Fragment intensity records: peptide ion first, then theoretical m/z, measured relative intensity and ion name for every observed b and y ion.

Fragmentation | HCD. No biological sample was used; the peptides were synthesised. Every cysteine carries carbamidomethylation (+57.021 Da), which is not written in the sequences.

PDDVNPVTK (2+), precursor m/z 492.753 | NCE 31
147.113	36	y1
213.087	38	b2
248.160	44	y2
328.114	32	b3
427.182	13	b4
444.282	38	y4
541.225	37	b5
558.325	26	y5
638.278	7	b6
657.393	10	y6
737.346	7	b7
772.420	60	y7
887.447	100	y8

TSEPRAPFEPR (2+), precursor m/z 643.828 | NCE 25
175.119	6	y1
272.172	100	y2
318.130	1	b3
485.267	62	y8++
549.788	1	y9++
571.283	3	b5
593.304	1	y10++
642.321	1	b6
645.336	4	y5
716.373	2	y6
886.442	2	b8
1015.484	77	b9
1112.537	2	b10

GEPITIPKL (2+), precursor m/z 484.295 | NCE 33
132.102	4	y1
187.071	17	b2
260.197	7	y2
284.124	3	b3
342.736	1	y6++
357.250	100	y3
391.263	46	y7++
470.334	9	y4
498.256	1	b5
571.381	36	y5
684.465	14	y6
781.518	23	y7

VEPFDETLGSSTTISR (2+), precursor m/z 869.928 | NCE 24
175.119	1	y1
229.118	4	b2
262.151	3	y2
326.171	1	b3
375.235	1	y3
473.239	1	b4
476.283	1	y4
577.330	2	y5
588.266	1	b5
664.362	3	y6
707.346	1	y13++
717.309	2	b6
751.394	5	y7
755.873	100	y14++
808.416	19	y8
818.357	2	b7
820.394	2	y15++
921.500	7	y9
931.441	3	b8
988.462	1	b9
1022.548	6	y10
1075.494	1	b10
1151.590	3	y11
1266.617	4	y12
1413.686	1	y13
1510.738	3	y14

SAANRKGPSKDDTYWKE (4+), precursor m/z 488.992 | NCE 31
148.060	45	y1
159.076	63	b2
230.114	4	b3
276.155	58	y2
313.153	4	y4++
314.680	2	b6++
333.189	3	b10+++
343.191	7	b7++
363.676	1	y5++
371.532	4	b11+++
391.717	1	b8++
409.874	18	b12+++
423.531	2	y10+++
435.233	2	b9++
443.557	3	b13+++
462.235	37	y3
485.237	7	y12+++
497.911	8	b14+++
499.281	10	b10++
500.258	6	b5
537.271	2	y13+++
556.794	8	b11++
559.938	6	b15+++
575.285	9	y14+++
598.964	100	y15+++
602.636	3	b16+++
614.307	18	b12++
622.643	25	y16+++
625.298	17	y4
628.353	10	b6
634.793	5	y10++
663.304	7	y11++
664.831	15	b13++
685.374	6	b7
726.346	15	y5
727.352	7	y12++
746.363	43	b14++
839.403	9	b15++
841.373	3	y6
869.459	2	b9
956.400	5	y7
1084.495	1	y8
1171.527	2	y9

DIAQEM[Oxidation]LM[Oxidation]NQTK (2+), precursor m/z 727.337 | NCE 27
147.113	18	y1
229.118	100	b2
248.160	33	y2
300.155	38	b3
376.219	11	y3
428.214	14	b4
449.212	3	y7++
490.262	41	y4
513.733	10	y8++
557.257	16	b5
577.763	36	y9++
613.281	90	y10++
637.297	43	y5
669.823	3	y11++
704.292	9	b6
750.381	36	y6
817.376	8	b7
897.417	48	y7
964.411	5	b8
1026.459	86	y8
1078.454	1	b9
1154.518	27	y9
1206.513	3	b10
1225.555	29	y10
1307.561	2	b11